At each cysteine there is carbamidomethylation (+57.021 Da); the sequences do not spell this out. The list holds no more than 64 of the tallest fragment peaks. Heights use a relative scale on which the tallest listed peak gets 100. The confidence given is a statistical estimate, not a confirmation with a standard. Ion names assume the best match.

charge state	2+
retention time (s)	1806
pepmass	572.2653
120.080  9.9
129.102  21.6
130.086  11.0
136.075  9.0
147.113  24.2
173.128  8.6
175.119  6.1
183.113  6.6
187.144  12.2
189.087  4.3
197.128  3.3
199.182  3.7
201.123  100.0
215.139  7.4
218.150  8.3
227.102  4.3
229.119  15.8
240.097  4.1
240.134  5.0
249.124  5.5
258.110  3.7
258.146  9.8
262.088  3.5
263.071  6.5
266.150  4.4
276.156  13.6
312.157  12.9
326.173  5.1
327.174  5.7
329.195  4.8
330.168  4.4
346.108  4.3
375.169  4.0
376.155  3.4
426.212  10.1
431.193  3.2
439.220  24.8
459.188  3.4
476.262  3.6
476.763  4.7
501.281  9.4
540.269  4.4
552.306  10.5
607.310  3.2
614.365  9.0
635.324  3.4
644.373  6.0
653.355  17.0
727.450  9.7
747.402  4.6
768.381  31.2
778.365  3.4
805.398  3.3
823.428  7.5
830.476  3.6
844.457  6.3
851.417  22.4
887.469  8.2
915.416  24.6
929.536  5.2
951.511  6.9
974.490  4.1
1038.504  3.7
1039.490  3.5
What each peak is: 147.113 = y1+ +K, 276.156 = y2+ +E, 439.220 = y3+ +Y, 552.306 = y4+ +L, 653.355 = y5+ +T, 768.381 = y6+ +D, 915.416 = y7+ +M[+15.9949], 229.119 = b2+ +DL, 376.155 = b3+ +M[+15.9949], 129.102 = y1-H2O+, 130.086 = y1-NH3+, 258.146 = y2-H2O+, 851.417 = y7-CH4SO+, 312.157 = b3-CH4SO+, 201.123 = a2+, 540.269 = prec-CH4SO++, 187.144 = internal TL-CO, 197.128 = internal TL-H2O, 215.139 = internal TL, 263.071 = internal M[+15.9949]D, 330.168 = internal DTL, 136.075 = imm. Y
ID: DLM[+15.9949]DTLYEK, probability 99%
Mods: oxidation on M3; Chemical formula: C49H78N10O19S; Backbone bonds with an ion: 7 of 8; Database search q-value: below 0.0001; Species: Saccharomyces cerevisiae; Stretches of unproven order: D1-L2

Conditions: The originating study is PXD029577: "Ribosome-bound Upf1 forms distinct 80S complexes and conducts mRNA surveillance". The sample was prepared from Saccharomyces cerevisiae. Sample details: method: Orbitrap Fusion Lumos, C-terminal FLAG tag dataset. The digestion used trypsin.